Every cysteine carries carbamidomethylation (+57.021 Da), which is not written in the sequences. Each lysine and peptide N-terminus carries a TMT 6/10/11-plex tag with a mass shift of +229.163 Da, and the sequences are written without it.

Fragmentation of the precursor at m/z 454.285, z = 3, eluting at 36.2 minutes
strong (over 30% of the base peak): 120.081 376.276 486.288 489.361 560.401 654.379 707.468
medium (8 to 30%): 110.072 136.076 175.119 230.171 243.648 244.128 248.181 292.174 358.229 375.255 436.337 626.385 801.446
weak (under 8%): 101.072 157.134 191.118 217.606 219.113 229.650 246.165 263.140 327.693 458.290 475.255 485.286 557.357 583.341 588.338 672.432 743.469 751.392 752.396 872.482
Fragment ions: y1 = 376.276 | y2 = 489.361 | y3 = 560.401 | y4 = 707.468 | b1 = 358.229 | b2 = 486.288 | b3 = 583.341 | b4 = 654.379 | b5 = 801.446 | b6 = 872.482 | a2 = 458.290 | a4 = 626.385 | int(AF-CO) = 191.118 | int(AF) = 219.113 | Imm-Q = 101.072 | Imm-F = 120.081 | tag ion = 230.171
Candidates:
#1 QQPAFALK - 0.99
Modifications: only the fixed ones
Chemical formula: C58[13C]8H107N13[15N]2O15
Theoretical neutral mass: 1359.8280 Da
Intensity explained: 71%
Order not fixed by the main ion series: none

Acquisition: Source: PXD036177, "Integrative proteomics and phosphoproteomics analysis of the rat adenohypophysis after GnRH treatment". Sample from Rattus norvegicus. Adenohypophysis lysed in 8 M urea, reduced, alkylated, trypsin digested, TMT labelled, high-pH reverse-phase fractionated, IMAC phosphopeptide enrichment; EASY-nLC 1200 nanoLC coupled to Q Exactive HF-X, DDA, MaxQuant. The sample: material: adenohypophysis; multiplexed conditions: negative control and GnRH (gonadorelin) treated. Digest: trypsin. Fragment ions were generated by HCD.